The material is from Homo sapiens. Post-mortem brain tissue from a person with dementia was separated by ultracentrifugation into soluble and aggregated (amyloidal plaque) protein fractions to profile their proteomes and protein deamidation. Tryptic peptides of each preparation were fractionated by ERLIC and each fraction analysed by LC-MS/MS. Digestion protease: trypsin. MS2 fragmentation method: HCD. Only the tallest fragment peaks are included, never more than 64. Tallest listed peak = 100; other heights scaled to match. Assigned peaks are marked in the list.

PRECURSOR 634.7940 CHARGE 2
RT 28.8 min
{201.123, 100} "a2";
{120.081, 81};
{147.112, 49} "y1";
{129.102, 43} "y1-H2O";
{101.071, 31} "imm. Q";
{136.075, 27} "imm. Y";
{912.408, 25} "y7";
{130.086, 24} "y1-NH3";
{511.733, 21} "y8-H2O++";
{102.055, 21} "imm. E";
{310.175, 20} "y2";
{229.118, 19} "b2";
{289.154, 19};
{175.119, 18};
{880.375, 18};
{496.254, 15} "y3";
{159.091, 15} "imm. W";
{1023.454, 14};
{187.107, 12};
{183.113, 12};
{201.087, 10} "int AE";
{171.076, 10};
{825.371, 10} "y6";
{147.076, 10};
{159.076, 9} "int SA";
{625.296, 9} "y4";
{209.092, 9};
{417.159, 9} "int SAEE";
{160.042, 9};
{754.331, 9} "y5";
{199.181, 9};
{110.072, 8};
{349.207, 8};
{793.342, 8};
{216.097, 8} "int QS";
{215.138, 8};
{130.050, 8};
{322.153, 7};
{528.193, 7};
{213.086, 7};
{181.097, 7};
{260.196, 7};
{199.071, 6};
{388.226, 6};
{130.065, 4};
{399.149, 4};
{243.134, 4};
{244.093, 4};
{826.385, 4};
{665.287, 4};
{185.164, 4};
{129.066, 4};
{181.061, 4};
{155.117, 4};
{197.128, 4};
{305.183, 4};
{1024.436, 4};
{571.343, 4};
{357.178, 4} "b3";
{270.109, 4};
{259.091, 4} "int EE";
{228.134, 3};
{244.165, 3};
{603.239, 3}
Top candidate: N(deam)LQSAEEWYK, 95%
Share of listed intensity explained: 56%
Bonds covered: 8 of 9